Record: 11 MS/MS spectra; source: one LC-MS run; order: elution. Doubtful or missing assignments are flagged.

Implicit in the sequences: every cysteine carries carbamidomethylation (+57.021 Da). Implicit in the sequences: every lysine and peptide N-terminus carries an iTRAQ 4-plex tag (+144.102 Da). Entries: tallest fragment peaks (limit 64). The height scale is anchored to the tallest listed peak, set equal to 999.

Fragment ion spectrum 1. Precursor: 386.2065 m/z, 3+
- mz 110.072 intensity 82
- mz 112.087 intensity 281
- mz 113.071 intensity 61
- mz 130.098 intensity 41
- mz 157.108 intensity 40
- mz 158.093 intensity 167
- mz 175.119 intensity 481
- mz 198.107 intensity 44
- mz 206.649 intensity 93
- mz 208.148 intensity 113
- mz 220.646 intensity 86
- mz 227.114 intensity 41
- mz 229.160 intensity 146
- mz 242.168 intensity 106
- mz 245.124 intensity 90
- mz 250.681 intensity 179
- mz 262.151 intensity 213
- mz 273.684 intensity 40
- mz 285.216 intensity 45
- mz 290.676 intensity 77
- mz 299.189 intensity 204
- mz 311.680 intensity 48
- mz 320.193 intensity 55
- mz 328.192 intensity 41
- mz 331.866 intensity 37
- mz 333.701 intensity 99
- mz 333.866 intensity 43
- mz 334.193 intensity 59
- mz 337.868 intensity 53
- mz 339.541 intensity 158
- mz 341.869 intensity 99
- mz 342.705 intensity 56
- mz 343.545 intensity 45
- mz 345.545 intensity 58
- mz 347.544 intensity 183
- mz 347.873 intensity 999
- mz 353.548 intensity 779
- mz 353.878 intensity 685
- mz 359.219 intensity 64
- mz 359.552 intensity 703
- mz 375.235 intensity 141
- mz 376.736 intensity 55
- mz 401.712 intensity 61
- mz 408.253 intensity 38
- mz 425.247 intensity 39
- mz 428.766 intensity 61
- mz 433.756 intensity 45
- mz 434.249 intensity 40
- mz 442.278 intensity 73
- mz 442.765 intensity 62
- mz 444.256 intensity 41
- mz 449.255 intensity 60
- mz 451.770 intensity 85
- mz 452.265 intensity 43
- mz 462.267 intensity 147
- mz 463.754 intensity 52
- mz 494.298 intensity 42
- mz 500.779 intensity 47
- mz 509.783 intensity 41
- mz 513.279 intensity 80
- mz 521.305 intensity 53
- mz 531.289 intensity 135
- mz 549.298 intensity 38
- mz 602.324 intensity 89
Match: RRAS[Phospho]SLSR (prob. 95%)
Modified residues: phosphorylation on S4; Calculated monoisotopic mass: 1155.5996 Da; Mass error: -1.6 ppm; Residues whose order the peaks leave open: R1-R2, A3-S4
Ion assignments:
175.119 y1+
262.151 y2+
375.235 y3+
462.267 y4+
229.160 b2++
157.108 y1-H2O+
158.093 y1-NH3+
245.124 y2-NH3+
444.256 y4-H2O+
531.289 y5-H3PO4+
602.324 y6-H3PO4+
220.646 b2-NH3++
299.189 b4-H3PO4++
342.705 b5-H3PO4++
442.765 b7-H3PO4++
353.548 precursor-H3PO4+++
112.087 R-NH3 immonium

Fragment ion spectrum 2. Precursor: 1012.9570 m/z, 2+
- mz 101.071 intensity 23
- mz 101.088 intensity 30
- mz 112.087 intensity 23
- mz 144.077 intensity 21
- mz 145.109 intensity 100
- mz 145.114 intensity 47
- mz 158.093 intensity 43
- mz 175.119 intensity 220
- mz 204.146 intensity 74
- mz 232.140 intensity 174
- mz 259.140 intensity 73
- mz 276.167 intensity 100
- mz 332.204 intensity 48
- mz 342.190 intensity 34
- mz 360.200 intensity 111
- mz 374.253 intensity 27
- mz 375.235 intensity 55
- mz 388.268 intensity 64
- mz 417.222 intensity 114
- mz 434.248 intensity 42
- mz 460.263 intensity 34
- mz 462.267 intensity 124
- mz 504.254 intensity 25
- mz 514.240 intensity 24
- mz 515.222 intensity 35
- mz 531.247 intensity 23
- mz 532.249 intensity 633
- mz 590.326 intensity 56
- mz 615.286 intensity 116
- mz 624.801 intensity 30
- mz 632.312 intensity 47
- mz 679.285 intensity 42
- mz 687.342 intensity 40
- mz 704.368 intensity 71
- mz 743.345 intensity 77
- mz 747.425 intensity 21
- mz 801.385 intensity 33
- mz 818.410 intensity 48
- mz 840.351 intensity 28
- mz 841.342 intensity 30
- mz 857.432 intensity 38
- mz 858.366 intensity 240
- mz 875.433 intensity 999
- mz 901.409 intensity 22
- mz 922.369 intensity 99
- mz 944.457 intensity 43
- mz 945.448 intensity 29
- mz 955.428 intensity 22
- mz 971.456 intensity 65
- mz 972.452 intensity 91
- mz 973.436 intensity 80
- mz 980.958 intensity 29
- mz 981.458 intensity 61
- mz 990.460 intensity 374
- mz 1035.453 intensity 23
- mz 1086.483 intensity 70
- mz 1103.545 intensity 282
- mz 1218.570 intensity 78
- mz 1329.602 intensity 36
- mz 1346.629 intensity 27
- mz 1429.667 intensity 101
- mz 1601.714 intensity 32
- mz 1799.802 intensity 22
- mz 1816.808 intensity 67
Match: SSPDLT[Phospho]GVVAVY[Phospho]EDLR (prob. 50%); alternatively SS[Phospho]PDLT[Phospho]GVVAVYEDLR (prob. 5%)
Same sequence; the site is what is uncertain.
Ion assignments for the leading candidate:
175.119 y1+
232.140 b1+
531.247 b4+
981.458 b8+
158.093 y1-NH3+
204.146 a1+
112.087 R-NH3 immonium
145.109 whole tag

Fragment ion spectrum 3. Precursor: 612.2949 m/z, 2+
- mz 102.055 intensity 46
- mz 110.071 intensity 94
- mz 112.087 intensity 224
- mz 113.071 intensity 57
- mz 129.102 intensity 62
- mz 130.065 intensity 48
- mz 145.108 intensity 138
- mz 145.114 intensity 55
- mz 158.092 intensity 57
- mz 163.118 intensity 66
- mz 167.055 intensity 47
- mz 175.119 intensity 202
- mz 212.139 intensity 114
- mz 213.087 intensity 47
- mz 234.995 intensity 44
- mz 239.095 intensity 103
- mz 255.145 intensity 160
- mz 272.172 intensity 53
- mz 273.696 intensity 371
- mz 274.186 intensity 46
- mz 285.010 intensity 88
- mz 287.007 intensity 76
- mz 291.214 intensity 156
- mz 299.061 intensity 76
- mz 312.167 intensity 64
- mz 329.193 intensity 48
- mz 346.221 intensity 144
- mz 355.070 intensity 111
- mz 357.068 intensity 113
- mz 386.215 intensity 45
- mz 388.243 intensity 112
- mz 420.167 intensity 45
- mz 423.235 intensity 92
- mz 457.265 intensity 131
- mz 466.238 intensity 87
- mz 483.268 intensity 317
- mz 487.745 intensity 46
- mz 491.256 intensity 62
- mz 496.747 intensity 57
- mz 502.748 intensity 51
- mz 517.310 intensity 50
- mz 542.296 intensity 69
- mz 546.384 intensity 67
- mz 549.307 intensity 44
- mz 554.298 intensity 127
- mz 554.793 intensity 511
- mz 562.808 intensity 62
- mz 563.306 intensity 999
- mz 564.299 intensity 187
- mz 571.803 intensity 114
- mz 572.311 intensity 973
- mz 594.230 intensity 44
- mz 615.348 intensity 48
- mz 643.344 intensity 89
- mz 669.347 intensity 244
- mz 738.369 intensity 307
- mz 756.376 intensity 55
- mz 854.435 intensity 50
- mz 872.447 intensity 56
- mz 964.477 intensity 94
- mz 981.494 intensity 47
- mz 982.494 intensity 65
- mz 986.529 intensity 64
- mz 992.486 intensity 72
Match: SRS[Phospho]WPGGPR (prob. 98%)
Modified residues: phosphorylation on S3; Calculated monoisotopic mass: 1222.5730 Da; Mass error: +1.8 ppm; Residues whose order the peaks leave open: S1-R2
Ion assignments:
175.119 y1+
272.172 y2+
329.193 y3+
386.215 y4+
483.268 y5+
669.347 y6+
388.243 b2+
158.092 y1-NH3+
255.145 y2-NH3+
312.167 y3-NH3+
466.238 y5-NH3+
738.369 y7-H3PO4+
457.265 b3-H3PO4+
643.344 b4-H3PO4+
854.435 b7-H3PO4+
563.306 precursor-H3PO4++
112.087 R-NH3 immonium
145.108 whole tag

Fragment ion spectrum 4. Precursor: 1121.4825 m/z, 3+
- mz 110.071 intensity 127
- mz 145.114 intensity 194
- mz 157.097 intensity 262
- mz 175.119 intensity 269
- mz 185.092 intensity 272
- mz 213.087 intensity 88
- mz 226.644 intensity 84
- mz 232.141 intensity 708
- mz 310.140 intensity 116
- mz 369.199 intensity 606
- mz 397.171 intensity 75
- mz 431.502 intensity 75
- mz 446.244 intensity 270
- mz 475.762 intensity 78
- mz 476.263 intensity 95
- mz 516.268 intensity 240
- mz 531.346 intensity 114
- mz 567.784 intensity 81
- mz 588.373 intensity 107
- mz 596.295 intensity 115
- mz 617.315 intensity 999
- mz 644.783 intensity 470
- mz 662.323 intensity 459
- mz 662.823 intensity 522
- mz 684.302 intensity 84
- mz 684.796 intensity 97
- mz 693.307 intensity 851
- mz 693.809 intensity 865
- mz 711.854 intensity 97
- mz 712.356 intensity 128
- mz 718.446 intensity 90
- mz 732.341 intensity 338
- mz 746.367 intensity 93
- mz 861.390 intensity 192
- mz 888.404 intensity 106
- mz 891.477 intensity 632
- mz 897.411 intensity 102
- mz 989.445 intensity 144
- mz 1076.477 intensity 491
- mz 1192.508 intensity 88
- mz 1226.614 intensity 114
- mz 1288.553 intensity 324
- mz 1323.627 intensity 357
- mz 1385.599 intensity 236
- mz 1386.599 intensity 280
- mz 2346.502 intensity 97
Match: NKGTSDSSSGNVSEGDS[Phospho]PPDSQEDTFHGR (prob. 75%); alternatively NKGTSDSSSGNVS[Phospho]EGDSPPDSQEDTFHGR (prob. 20%)
Same sequence; the site is what is uncertain.
Ion assignments for the leading candidate:
175.119 y1+
232.141 y2+
369.199 y3+
516.268 y4+
617.315 y5+
732.341 y6+
861.390 y7+
989.445 y8+
1076.477 y9+
1288.553 y11+
644.783 y11++
1385.599 y12+
693.307 y12++
531.346 b2+
588.373 b3+
891.477 b6+
446.244 b6++
1323.627 b11+
662.323 b11++
711.854 b12++
684.302 y12-H2O++
684.796 y12-NH3++
567.784 b9-H2O++
596.295 b10-H2O++
746.367 b13-H2O++
897.411 b16-NH3++
185.092 internal-PD-CO
213.087 internal-PD
310.140 internal-PPD
397.171 internal-PPDS
110.071 H immonium
662.823 b11++ 13C
693.809 y12++ 13C
712.356 b12++ 13C
1386.599 y12+ 13C

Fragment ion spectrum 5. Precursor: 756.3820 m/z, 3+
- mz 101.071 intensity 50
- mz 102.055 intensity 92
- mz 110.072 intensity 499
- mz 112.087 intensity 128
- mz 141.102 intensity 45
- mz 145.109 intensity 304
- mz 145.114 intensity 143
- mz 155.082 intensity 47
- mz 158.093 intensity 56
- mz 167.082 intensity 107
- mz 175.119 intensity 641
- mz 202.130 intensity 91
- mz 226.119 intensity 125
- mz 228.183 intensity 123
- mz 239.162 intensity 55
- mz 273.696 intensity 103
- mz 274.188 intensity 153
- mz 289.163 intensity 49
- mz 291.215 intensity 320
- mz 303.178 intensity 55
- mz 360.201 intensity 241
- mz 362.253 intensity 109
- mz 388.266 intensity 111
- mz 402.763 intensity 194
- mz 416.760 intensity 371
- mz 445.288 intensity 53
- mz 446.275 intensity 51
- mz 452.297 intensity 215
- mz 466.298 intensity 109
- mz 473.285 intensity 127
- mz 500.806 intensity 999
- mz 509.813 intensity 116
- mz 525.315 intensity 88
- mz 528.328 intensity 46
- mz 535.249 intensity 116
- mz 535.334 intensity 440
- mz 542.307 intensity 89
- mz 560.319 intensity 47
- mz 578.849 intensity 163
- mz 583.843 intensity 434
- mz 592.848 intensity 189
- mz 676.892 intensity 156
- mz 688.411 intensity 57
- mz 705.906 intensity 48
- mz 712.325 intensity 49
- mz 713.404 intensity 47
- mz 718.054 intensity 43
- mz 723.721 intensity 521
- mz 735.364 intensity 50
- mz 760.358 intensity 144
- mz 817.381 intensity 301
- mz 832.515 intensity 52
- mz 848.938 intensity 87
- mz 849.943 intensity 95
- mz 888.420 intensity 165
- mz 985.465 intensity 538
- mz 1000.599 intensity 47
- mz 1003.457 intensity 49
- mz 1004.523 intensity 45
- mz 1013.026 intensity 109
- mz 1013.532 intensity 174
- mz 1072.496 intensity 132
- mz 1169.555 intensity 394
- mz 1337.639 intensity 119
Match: GSALSKVS[Phospho]PSPAGPQGSSER (prob. 99%)
Modified residues: phosphorylation on S8; Calculated monoisotopic mass: 2266.1198 Da; Mass error: +1.9 ppm; Residues whose order the peaks leave open: P14-Q15, G16-E19
Ion assignments:
175.119 y1+
535.249 y5+
760.358 y7+
817.381 y8+
888.420 y9+
985.465 y10+
1072.496 y11+
1169.555 y12+
202.130 b1+
289.163 b2+
360.201 b3+
473.285 b4+
560.319 b5+
832.515 b6+
416.760 b6++
466.298 b7++
158.093 y1-NH3+
1337.639 y14-H3PO4+
848.938 y16-H3PO4++
542.307 b5-H2O+
1000.599 b8-H3PO4+
500.806 b8-H3PO4++
592.848 b10-H3PO4++
676.892 b12-H3PO4++
445.288 a4+
723.721 precursor-H3PO4+++
155.082 internal-GP
226.119 internal-PQ
101.071 Q immonium
102.055 E immonium
112.087 R-NH3 immonium
145.109 whole tag

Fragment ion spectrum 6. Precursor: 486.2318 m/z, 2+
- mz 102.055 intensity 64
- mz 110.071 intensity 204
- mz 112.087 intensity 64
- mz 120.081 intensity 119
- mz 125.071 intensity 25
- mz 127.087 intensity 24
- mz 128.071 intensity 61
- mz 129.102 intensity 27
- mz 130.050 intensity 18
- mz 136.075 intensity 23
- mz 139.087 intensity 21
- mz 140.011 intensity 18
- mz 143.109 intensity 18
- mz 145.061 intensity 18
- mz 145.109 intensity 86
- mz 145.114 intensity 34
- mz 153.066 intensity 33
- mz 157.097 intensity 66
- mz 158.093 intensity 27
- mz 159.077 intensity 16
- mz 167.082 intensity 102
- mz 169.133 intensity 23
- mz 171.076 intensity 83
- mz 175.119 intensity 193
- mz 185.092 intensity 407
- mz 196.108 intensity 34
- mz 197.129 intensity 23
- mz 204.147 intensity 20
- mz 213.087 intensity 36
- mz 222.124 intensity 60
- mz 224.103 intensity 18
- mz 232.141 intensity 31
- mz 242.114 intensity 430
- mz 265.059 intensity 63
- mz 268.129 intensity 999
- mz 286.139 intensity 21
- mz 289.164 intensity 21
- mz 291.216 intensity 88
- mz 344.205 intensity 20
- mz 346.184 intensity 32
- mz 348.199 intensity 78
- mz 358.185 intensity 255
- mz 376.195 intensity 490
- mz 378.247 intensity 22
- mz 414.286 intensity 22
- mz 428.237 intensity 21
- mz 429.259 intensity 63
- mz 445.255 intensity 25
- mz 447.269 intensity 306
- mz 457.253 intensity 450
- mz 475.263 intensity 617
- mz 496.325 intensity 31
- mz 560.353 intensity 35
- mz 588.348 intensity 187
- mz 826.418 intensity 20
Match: SGSVLTS[Phospho]P (prob. 99%)
Modified residues: phosphorylation on S7; Calculated monoisotopic mass: 970.4494 Da; Mass error: -0.4 ppm; Residues whose order the peaks leave open: T6-P8
Ion assignments:
232.141 b1+
289.164 b2+
376.195 b3+
475.263 b4+
588.348 b5+
185.092 y2-H3PO4+
265.059 y2-H2O+
286.139 y3-H3PO4+
358.185 b3-H2O+
457.253 b4-H2O+
204.147 a1+
348.199 a3+
447.269 a4+
560.353 a5+
145.061 internal-GS
145.109 whole tag

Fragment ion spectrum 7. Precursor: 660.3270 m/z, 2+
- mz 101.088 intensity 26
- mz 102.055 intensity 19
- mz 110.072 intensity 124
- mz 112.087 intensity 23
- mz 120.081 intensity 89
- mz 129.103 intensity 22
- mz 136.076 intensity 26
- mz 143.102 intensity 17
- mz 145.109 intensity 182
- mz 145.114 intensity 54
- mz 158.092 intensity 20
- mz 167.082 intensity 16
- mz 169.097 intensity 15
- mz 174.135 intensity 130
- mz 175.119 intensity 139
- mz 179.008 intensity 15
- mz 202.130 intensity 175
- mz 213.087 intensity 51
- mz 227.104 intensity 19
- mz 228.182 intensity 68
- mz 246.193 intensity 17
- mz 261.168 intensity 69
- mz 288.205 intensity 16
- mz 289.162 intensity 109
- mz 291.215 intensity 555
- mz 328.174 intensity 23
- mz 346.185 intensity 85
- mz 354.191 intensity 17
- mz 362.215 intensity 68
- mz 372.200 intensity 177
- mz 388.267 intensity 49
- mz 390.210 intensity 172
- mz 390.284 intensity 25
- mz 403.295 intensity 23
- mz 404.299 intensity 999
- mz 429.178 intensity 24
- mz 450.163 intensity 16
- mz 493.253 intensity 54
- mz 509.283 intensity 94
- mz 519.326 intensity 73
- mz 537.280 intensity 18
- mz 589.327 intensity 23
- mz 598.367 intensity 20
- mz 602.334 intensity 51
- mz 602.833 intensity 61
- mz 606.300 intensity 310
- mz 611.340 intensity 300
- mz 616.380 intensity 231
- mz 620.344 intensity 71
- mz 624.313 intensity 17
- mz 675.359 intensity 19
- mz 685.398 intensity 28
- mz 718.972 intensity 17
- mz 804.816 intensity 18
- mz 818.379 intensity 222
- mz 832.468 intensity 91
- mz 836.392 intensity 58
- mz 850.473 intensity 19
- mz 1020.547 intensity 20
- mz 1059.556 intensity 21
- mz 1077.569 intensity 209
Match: GSTFS[Phospho]PDLK (prob. 99%)
Modified residues: phosphorylation on S5; Calculated monoisotopic mass: 1318.6414 Da; Mass error: -1.5 ppm; Residues whose order the peaks leave open: none
Ion assignments:
291.215 y1+
404.299 y2+
519.326 y3+
616.380 y4+
202.130 b1+
289.162 b2+
390.210 b3+
537.280 b4+
598.367 y4-H2O+
685.398 y5-H3PO4+
832.468 y6-H3PO4+
1020.547 y8-H3PO4+
372.200 b3-H2O+
606.300 b5-H3PO4+
818.379 b7-H3PO4+
174.135 a1+
261.168 a2+
362.215 a3+
509.283 a4+
611.340 precursor-H3PO4++
213.087 internal-PD
120.081 F immonium
145.109 whole tag

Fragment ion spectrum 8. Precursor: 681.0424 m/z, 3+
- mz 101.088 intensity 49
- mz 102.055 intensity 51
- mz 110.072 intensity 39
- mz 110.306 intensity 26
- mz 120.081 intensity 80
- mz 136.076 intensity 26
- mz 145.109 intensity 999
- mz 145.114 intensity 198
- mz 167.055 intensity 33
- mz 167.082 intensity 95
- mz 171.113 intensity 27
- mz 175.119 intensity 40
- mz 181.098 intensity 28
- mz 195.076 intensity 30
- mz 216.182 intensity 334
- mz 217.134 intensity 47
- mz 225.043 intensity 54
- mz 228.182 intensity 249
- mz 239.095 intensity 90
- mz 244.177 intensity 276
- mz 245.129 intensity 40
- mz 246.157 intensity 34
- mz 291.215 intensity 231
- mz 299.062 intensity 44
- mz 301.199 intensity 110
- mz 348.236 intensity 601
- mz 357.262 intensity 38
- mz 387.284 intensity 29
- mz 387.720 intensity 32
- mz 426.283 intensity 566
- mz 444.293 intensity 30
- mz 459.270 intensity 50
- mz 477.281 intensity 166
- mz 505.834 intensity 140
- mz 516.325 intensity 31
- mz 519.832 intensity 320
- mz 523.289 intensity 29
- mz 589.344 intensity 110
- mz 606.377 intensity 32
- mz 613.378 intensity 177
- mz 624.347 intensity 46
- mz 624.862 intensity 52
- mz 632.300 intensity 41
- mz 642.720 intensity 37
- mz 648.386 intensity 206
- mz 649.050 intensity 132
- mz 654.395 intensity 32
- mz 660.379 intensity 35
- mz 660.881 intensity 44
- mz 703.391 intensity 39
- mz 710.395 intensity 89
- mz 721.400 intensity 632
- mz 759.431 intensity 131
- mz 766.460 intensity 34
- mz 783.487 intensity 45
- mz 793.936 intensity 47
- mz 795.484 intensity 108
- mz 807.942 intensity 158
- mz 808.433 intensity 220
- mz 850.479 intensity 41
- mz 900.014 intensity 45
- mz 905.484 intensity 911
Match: VLS[Phospho]PTAAKPSPFEGK (prob. 98%)
Modified residues: phosphorylation on S3; Calculated monoisotopic mass: 2040.1022 Da; Mass error: +1.5 ppm; Residues whose order the peaks leave open: P4-T5
Ion assignments:
291.215 y1+
348.236 y2+
477.281 y3+
624.347 y4+
721.400 y5+
808.433 y6+
905.484 y7+
589.344 y8++
624.862 y9++
660.379 y10++
759.431 y12++
244.177 b1+
357.262 b2+
459.270 y3-H2O+
703.391 y5-H2O+
793.936 y13-H3PO4++
850.479 y14-H3PO4++
426.283 b3-H3PO4+
766.460 b7-H3PO4+
519.832 b8-H3PO4++
216.182 a1+
648.386 precursor-H3PO4+++
217.134 internal-PF-CO
245.129 internal-PF
516.325 internal-TAAK
613.378 internal-PTAAK
102.055 E immonium
120.081 F immonium
145.109 whole tag
660.881 y10++ 13C

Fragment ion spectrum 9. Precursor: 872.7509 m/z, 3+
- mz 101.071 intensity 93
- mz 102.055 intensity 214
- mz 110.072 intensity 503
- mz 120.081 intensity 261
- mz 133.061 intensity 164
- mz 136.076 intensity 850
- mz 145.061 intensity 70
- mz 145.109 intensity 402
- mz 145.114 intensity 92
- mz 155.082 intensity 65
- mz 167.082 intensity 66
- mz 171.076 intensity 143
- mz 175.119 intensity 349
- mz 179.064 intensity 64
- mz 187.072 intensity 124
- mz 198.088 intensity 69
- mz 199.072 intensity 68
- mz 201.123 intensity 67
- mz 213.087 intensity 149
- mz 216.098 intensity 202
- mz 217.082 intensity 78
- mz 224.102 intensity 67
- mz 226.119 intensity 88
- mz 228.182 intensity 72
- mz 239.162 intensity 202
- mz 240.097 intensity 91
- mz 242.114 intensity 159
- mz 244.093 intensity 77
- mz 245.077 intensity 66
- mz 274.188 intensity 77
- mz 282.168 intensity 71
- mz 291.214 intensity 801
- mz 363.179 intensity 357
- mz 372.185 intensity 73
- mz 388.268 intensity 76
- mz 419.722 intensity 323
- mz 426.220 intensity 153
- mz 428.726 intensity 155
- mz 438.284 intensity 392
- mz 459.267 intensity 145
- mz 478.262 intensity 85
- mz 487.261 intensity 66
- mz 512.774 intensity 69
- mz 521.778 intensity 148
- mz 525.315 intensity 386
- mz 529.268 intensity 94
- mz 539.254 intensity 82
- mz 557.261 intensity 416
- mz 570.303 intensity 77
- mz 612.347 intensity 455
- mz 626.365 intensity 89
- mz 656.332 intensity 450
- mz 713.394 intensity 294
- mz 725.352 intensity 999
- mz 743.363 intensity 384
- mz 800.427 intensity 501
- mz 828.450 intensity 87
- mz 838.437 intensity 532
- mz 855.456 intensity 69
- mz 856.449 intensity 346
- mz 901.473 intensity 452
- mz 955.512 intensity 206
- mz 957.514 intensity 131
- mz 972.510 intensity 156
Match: HGSMVSLVSGASGYS[Phospho]ATSTSSFK (prob. 60%); alternatively HGSMVSLVSGAS[Phospho]GYSATSTSSFK (prob. 25%); alternatively HGSMVSLVSGASGY[Phospho]SATSTSSFK (prob. 5%); alternatively HGSMVSLVS[Phospho]GASGYSATSTSSFK (prob. 5%)
Same sequence; the site is what is uncertain.
Ion assignments for the leading candidate:
291.214 y1+
438.284 y2+
525.315 y3+
612.347 y4+
713.394 y5+
800.427 y6+
901.473 y7+
972.510 y8+
282.168 b1+
426.220 b3+
557.261 b4+
656.332 b5+
743.363 b6+
372.185 b6++
856.449 b7+
428.726 b7++
955.512 b8+
478.262 b8++
521.778 b9++
274.188 y1-NH3+
539.254 b4-H2O+
725.352 b6-H2O+
363.179 b6-H2O++
838.437 b7-H2O+
419.722 b7-H2O++
512.774 b9-H2O++
529.268 a4+
828.450 a7+
145.061 internal-GS
198.088 internal-SGA-H2O
201.123 internal-SL
216.098 internal-SGA
110.072 H immonium
120.081 F immonium
136.076 Y immonium
145.109 whole tag

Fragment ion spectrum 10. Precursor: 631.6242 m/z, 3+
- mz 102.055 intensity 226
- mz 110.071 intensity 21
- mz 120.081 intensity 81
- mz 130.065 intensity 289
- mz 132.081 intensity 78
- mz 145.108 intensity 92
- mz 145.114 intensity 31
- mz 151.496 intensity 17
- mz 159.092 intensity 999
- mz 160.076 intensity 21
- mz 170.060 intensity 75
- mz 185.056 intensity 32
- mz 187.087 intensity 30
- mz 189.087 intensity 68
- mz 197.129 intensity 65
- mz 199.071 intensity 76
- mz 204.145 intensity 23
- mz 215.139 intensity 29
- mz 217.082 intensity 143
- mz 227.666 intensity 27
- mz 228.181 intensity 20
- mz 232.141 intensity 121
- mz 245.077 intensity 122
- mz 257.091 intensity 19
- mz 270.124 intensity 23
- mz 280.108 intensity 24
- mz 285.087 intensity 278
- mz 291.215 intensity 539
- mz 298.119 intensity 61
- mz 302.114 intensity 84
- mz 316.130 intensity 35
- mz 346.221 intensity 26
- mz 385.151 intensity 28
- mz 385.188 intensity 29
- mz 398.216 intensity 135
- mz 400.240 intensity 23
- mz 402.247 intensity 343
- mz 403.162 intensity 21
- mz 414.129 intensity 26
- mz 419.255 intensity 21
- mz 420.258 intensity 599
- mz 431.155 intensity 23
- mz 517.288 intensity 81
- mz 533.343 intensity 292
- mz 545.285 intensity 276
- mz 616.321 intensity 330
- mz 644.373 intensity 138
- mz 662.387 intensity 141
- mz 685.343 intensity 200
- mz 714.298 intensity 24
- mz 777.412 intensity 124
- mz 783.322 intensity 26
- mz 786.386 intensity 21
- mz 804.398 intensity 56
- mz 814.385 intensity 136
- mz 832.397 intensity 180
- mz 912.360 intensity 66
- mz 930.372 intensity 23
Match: SPS[Phospho]FASEWDEIEK (prob. 95%)
Modified residues: phosphorylation on S3; Calculated monoisotopic mass: 1891.8485 Da; Mass error: +1.2 ppm; Residues whose order the peaks leave open: P2-A5, S6-E7
Ion assignments:
291.215 y1+
420.258 y2+
533.343 y3+
662.387 y4+
777.412 y5+
232.141 b1+
714.298 b5+
930.372 b7+
402.247 y2-H2O+
644.373 y4-H2O+
398.216 b3-H3PO4+
545.285 b4-H3PO4+
616.321 b5-H3PO4+
783.322 b6-H2O+
832.397 b7-H3PO4+
912.360 b7-H2O+
204.145 a1+
189.087 internal-SE-CO
199.071 internal-SE-H2O
217.082 internal-SE
245.077 internal-DE
298.119 internal-EW-H2O
302.114 internal-WD
316.130 internal-EW
385.151 internal-SEW-H2O
403.162 internal-SEW
431.155 internal-EWD
102.055 E immonium
120.081 F immonium
159.092 W immonium
145.108 whole tag

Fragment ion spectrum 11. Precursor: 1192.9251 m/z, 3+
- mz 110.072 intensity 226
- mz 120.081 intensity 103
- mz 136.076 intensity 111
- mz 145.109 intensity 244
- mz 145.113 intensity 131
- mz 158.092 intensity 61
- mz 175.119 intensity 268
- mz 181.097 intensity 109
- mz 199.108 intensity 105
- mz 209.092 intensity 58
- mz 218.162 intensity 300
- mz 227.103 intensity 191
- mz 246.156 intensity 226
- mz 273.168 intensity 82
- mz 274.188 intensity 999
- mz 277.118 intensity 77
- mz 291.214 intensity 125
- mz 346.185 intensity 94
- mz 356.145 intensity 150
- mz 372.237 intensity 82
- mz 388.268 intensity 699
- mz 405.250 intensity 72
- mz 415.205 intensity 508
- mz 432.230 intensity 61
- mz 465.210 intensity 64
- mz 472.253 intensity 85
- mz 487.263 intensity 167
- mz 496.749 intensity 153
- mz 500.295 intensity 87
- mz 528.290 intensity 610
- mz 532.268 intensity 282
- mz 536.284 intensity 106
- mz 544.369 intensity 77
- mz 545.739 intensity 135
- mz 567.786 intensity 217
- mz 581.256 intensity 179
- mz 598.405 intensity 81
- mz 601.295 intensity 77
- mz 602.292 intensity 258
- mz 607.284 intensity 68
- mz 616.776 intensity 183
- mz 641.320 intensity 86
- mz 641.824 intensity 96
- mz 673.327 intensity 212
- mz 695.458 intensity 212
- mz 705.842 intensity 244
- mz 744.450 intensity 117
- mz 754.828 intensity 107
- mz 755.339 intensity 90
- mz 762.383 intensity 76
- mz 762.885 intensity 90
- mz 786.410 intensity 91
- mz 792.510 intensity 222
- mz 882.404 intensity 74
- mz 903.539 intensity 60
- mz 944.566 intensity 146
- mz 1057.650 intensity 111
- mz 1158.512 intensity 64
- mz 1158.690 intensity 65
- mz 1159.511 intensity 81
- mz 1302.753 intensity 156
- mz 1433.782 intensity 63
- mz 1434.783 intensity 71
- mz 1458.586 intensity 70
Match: S[Phospho]NSIPTHEAAFELYSGSQMGSTLSLAERPK (prob. 45%); alternatively SNS[Phospho]IPTHEAAFELYSGSQMGSTLSLAERPK (prob. 40%)
Same sequence; the site is what is uncertain.
Ion assignments for the leading candidate:
291.214 y1+
388.268 y2+
544.369 y3+
744.450 y5+
944.566 y7+
1057.650 y8+
1158.690 y9+
1302.753 y11+
1433.782 y12+
545.739 b8++
581.256 b9++
616.776 b10++
754.828 b12++
274.188 y1-NH3+
415.205 b3-H3PO4+
528.290 b4-H3PO4+
432.230 b7-H3PO4++
496.749 b8-H3PO4++
532.268 b9-H3PO4++
567.786 b10-H3PO4++
641.320 b11-H3PO4++
705.842 b12-H3PO4++
762.383 b13-H3PO4++
181.097 internal-PT-H2O
199.108 internal-PT
277.118 internal-FE
465.210 internal-PTHE
607.284 internal-PTHEAA
110.072 H immonium
120.081 F immonium
136.076 Y immonium
145.109 whole tag
641.824 b11-H3PO4++ 13C
762.885 b13-H3PO4++ 13C
1434.783 y12+ 13C

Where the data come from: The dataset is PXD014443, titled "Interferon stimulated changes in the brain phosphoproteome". The origin of the sample is Mus musculus. Conditions of this sample: material: primary astrocytes; extract: singly phosphorylated peptides; fraction: 2. Proteolysis: trypsin. The measurements were made on Q Exactive.